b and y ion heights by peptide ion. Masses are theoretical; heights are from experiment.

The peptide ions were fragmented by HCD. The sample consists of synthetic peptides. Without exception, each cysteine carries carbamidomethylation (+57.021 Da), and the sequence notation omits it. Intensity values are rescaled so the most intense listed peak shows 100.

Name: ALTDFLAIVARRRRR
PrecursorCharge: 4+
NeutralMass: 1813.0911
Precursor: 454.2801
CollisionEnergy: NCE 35
data:
  175.119: 23  # y1
  185.128: 18  # b2
  286.176: 1  # b3
  322.215: 1  # y4(2+)
  331.220: 1  # y2
  385.255: 3  # y9(3+)
  422.950: 6  # y10(3+)
  471.972: 39  # y11(3+)
  485.318: 2  # y7(2+)
  510.315: 24  # y12(3+)
  541.860: 4  # y8(2+)
  543.997: 100  # y13(3+)
  547.334: 14  # b14(3+)
  577.379: 12  # y9(2+)
  581.692: 7  # y14(3+)
  633.921: 7  # y10(2+)
  707.455: 6  # y11(2+)
  764.968: 3  # y12(2+)

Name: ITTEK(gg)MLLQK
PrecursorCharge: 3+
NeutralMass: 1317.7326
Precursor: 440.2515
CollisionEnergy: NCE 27
data:
  147.113: 85  # y1
  215.139: 82  # b2
  275.171: 38  # y2
  388.255: 71  # y3
  437.763: 24  # y6(2+)
  501.340: 79  # y4
  552.808: 60  # y8(2+)
  603.332: 100  # y9(2+)
  632.380: 71  # y5
  687.367: 12  # b5
  818.408: 18  # b6
  874.518: 40  # y6
  931.492: 14  # b7
  1003.560: 19  # y7

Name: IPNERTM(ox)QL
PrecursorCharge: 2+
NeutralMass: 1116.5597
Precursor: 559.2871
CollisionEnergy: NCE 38
data:
  132.102: 14  # y1
  211.144: 9  # b2
  260.160: 8  # y2
  325.187: 2  # b3
  407.196: 3  # y3
  454.230: 5  # b4
  493.740: 5  # b8(2+)
  502.745: 48  # y8(2+)
  508.244: 2  # y4
  610.331: 3  # b5
  664.345: 16  # y5
  711.378: 6  # b6
  793.387: 30  # y6
  858.414: 5  # b7
  907.430: 100  # y7
  986.472: 5  # b8
  1004.483: 61  # y8

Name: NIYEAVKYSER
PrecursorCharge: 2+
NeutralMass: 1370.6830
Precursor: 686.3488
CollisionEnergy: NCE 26
data:
  175.119: 28  # y1
  228.134: 36  # b2
  391.198: 29  # b3
  491.254: 11  # y8(2+)
  520.240: 16  # b4
  554.257: 41  # y4
  572.785: 84  # y9(2+)
  591.277: 18  # b5
  629.327: 19  # y10(2+)
  682.352: 40  # y5
  690.346: 16  # b6
  781.420: 31  # y6
  852.457: 35  # y7
  981.500: 47  # y8
  1144.563: 100  # y9
  1197.579: 8  # b10

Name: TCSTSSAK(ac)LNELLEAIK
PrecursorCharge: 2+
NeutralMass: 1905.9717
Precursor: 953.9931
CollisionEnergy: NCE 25
data:
  147.113: 24  # y1
  260.197: 19  # y2
  262.086: 69  # b2
  331.234: 40  # y3
  349.118: 24  # b3
  450.165: 15  # b4
  460.277: 40  # y4
  537.197: 9  # b5
  573.361: 29  # y5
  624.229: 4  # b6
  686.445: 16  # y6
  695.266: 14  # b7
  724.359: 5  # b13(2+)
  815.487: 16  # y7
  823.454: 15  # y15(2+)
  824.398: 4  # b15(2+)
  865.372: 20  # b8
  929.530: 78  # y8
  978.456: 20  # b9
  1042.614: 100  # y9
  1212.720: 80  # y10
  1221.542: 4  # b11
  1283.757: 58  # y11
  1334.626: 4  # b12
  1370.789: 62  # y12
  1457.821: 55  # y13
  1558.869: 23  # y14
  1645.901: 36  # y15

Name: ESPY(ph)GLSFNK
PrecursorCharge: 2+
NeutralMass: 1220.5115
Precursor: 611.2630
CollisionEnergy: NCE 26
data:
  147.113: 1  # y1
  217.082: 2  # b2
  261.156: 2  # y2
  408.224: 2  # y3
  495.256: 5  # y4
  503.226: 100  # y8(2+)
  546.742: 3  # y9(2+)
  665.362: 3  # y6
  908.391: 1  # y7
  1005.444: 5  # y8

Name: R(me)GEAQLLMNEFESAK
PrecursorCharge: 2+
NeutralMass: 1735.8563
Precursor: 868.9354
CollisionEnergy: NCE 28
data:
  147.113: 45  # y1
  218.150: 41  # y2
  305.182: 94  # y3
  391.730: 14  # b7(2+)
  434.225: 44  # y4
  578.793: 88  # b10(2+)
  581.293: 42  # y5
  669.368: 35  # b6
  710.336: 11  # y6
  782.452: 52  # b7
  824.378: 19  # y7
  913.492: 60  # b8
  955.419: 21  # y8
  1027.535: 13  # b9
  1068.503: 11  # y9
  1156.578: 100  # b10
  1303.646: 54  # b11
  1432.689: 77  # b12
  1519.721: 36  # b13
  1590.758: 53  # b14

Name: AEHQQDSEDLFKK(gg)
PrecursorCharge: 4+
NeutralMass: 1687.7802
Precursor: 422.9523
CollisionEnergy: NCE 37
data:
  131.081: 5  # y1(2+)
  201.087: 8  # b2
  233.606: 9  # b4(2+)
  261.156: 18  # y1
  338.146: 74  # b3
  389.251: 100  # y2
  398.665: 10  # b7(2+)
  466.204: 67  # b4
  536.319: 73  # y3
  577.241: 9  # b10(2+)
  594.263: 26  # b5
  649.403: 13  # y4
  709.290: 40  # b6
  764.430: 20  # y5
  796.322: 21  # b7
  1040.392: 11  # b9

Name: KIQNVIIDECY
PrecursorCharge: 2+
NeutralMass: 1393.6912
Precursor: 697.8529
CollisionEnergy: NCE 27
data:
  182.081: 31  # y1
  242.186: 2  # b2
  292.182: 2  # b5(2+)
  342.112: 100  # y2
  348.724: 5  # b6(2+)
  370.245: 7  # b3
  405.266: 3  # b7(2+)
  462.779: 4  # b8(2+)
  471.154: 7  # y3
  484.288: 4  # b4
  527.301: 2  # b9(2+)
  583.356: 42  # b5
  586.181: 8  # y4
  696.440: 64  # b6
  699.265: 11  # y5
  809.524: 66  # b7
  812.349: 7  # y6
  924.551: 40  # b8
  1053.594: 52  # b9
  1213.625: 14  # b10

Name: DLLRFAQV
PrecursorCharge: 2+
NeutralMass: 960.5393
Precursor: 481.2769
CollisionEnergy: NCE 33
data:
  118.086: 23  # y1
  229.118: 38  # b2
  246.145: 3  # y2
  358.708: 4  # b6(2+)
  498.303: 21  # b4
  620.352: 14  # y5
  645.372: 17  # b5
  716.409: 100  # b6
  733.436: 65  # y6
  844.468: 36  # b7

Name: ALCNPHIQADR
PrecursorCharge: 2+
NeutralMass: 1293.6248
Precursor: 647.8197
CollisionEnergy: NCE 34
data:
  175.119: 34  # y1
  185.128: 17  # b2
  290.146: 10  # y2
  345.159: 16  # b3
  361.183: 10  # y3
  370.196: 26  # y6(2+)
  418.722: 38  # y7(2+)
  459.202: 3  # b4
  475.744: 4  # y8(2+)
  489.242: 31  # y4
  555.759: 18  # y9(2+)
  556.255: 7  # b5
  602.326: 45  # y5
  612.301: 7  # y10(2+)
  693.314: 7  # b6
  739.385: 24  # y6
  806.398: 2  # b7
  836.437: 100  # y7
  934.456: 2  # b8
  950.480: 29  # y8
  1110.511: 23  # y9
  1120.520: 2  # b10

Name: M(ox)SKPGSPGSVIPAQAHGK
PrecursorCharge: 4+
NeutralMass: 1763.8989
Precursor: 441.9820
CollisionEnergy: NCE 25
data:
  204.134: 3  # y2
  235.075: 3  # b2
  351.168: 3  # b7(2+)
  354.693: 85  # y7(2+)
  379.679: 2  # b8(2+)
  387.884: 37  # y12(3+)
  411.235: 11  # y8(2+)
  412.230: 9  # y4
  423.195: 12  # b9(2+)
  472.729: 8  # b10(2+)
  504.285: 5  # y10(2+)
  517.244: 1  # b5
  529.271: 3  # b11(2+)
  532.796: 6  # y11(2+)
  540.289: 15  # y5
  581.322: 7  # y12(2+)
  604.276: 15  # b6
  611.326: 15  # y6
  708.379: 100  # y7
  758.350: 2  # b8
  821.463: 4  # y8
  845.382: 10  # b9
  944.451: 11  # b10